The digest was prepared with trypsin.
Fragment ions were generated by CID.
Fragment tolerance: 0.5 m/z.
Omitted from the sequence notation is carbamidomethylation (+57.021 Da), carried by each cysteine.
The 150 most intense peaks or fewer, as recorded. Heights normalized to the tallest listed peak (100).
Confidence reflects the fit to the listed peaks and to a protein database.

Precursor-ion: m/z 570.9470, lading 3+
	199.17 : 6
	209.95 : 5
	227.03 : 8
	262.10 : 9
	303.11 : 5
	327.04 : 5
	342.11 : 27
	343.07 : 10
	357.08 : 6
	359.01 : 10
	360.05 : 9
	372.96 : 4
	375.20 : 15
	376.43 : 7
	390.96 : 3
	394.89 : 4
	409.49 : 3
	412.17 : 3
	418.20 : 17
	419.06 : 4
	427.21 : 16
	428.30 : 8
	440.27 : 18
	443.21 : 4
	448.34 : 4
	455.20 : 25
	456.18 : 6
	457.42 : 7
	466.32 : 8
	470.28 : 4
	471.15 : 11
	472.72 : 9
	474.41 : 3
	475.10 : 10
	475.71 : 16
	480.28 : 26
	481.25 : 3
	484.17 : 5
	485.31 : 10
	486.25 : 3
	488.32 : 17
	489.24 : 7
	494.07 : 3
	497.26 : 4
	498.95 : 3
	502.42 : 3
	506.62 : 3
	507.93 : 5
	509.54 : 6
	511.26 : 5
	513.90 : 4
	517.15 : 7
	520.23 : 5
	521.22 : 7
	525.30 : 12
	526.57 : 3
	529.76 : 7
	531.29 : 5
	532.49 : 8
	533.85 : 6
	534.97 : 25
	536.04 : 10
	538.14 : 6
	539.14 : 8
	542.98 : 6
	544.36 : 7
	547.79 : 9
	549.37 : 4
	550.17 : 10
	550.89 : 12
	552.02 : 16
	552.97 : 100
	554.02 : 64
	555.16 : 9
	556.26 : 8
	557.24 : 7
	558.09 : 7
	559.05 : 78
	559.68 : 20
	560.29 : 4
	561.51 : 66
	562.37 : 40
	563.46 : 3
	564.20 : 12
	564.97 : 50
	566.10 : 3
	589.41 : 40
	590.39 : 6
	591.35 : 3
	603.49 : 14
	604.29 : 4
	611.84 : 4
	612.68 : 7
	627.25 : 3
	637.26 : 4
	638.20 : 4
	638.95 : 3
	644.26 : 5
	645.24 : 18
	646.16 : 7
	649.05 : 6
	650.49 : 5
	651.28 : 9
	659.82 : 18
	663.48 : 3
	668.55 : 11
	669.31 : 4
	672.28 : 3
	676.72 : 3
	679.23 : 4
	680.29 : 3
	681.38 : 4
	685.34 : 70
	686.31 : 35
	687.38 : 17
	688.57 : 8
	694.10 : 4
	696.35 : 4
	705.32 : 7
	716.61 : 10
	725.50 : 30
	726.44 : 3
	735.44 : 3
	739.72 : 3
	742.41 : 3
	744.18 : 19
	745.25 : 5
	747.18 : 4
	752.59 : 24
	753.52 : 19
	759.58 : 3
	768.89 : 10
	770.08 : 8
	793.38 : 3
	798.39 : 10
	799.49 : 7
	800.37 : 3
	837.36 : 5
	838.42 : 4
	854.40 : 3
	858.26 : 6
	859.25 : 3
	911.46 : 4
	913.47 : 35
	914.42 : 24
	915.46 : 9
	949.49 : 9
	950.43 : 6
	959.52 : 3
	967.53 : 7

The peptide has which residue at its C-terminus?
Arginine, i.e. R.

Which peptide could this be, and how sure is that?
#1 HMDGFGVNTYTLISR | very strong

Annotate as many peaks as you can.
552.97 b10-H2O^2, 561.51 b10^2, 564.97 parent-H2O^3, 589.41 y5, 725.50 b13^2, 480.28 b9^2, 752.59 y6, 744.18 b7, 645.24 b6, 488.32 y4, 427.21 y7^2, 375.20 y3, 768.89 b14^2, 262.10 y2, 646.16 b6 M+1, 489.24 y4 M+1, 967.53 y8, 590.39 y5 M+1, 745.25 b7 M+1

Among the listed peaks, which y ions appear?
y2, y3, y4, y5, y6, y7 and y8.

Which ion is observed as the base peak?
The peak at m/z 552.97 is b10-H2O^2: the first 10 residues (HMDGFGVNTY), charge 2+ after loss of water.

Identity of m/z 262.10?
The signal at m/z 262.10 corresponds to y2, namely the last 2 residues (SR), charge 1+.

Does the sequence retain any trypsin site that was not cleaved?
No site was missed.